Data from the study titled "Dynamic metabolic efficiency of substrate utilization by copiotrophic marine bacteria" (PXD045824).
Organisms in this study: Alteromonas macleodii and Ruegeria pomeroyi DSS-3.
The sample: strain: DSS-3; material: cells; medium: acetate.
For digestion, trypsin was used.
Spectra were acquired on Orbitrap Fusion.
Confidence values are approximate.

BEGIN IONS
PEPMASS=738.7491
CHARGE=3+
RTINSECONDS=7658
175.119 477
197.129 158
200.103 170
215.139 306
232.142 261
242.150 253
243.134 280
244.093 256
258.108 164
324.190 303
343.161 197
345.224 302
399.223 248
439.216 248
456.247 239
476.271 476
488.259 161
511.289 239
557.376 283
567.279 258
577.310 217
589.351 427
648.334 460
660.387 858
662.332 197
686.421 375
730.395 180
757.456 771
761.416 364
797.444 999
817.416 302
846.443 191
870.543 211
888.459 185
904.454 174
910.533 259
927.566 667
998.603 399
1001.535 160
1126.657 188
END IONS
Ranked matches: {"LEPGHLEQLAQAGIAEVIVAR": "99%"}
Chemical formula: C98H164N28O30
Theoretical neutral mass: 2213.2168 Da
Precursor error: +3.9 ppm
Intensity explained: 38%
Bonds covered: 11 of 20
Protein: Molybdopterin biosynthesis protein (SPO2639, Q5LQ57)
Location: 33-53
Precursor neutral mass: 2213.225 Da
Residues the ladder does not order: L1-E2, P3-Q8, L9-A10, V17-I18, V19-A20
Matched peaks: y1 at 175.12, a2 at 215.14, AGI internal at 242.15, b2 at 243.13, y3 at 345.22, y5 at 557.38, y6 at 686.42, y7 at 757.46, y8 at 870.54, b8 at 904.45, y9-NH3 at 910.53, y9 at 927.57, y10 at 998.60, y11 at 1126.66